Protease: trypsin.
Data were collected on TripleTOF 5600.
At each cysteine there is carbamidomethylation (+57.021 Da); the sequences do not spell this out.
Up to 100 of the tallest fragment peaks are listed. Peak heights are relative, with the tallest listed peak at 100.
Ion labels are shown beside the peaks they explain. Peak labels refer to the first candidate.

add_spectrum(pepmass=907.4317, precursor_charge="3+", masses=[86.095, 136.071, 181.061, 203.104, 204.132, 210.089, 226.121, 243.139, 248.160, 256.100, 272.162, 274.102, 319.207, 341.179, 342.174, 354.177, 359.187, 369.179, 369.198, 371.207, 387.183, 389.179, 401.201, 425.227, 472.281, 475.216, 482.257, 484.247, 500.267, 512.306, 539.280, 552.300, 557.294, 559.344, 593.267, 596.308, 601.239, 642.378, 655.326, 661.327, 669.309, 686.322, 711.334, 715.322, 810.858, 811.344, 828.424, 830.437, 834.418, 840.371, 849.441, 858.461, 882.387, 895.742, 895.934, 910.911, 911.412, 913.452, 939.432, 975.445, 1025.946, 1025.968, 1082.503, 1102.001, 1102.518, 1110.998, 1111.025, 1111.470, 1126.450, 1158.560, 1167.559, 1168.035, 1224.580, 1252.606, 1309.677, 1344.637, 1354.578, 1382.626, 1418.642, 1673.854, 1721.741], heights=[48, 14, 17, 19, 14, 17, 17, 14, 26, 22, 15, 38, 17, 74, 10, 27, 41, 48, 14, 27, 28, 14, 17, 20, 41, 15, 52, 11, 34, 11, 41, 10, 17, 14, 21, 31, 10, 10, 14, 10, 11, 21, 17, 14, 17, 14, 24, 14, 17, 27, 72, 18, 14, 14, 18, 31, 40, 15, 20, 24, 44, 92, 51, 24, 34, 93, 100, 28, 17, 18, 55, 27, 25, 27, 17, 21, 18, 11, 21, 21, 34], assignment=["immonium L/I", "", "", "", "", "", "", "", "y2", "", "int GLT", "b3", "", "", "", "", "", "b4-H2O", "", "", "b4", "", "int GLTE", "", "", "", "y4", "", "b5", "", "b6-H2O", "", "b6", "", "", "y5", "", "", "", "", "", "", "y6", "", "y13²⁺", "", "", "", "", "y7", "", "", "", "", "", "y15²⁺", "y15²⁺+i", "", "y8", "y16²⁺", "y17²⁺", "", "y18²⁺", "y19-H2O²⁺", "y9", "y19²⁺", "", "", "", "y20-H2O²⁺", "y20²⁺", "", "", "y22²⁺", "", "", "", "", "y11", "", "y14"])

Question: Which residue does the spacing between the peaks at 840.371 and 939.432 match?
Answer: Observed 99.061, residue mass 99.068, matched to valine (V).

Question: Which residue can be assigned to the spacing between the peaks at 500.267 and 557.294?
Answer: The spacing comes out at 57.027. That corresponds to glycine (G), residue mass 57.021.

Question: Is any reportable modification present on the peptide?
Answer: The answer is no.

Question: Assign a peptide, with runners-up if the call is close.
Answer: ESGLLGLTEVTSDCRYVEDNYATK
P(correct): 99%

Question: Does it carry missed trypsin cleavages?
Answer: Missed cleavage count: 1; located after R15.

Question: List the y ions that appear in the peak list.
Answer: y2, y4, y5, y6, y7, y8, y9, y11, y13, y14, y15, y16, y17, y18, y19, y20 and y22.

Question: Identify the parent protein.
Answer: Acetate kinase (ackA, P0A6A5), residues 273 to 296.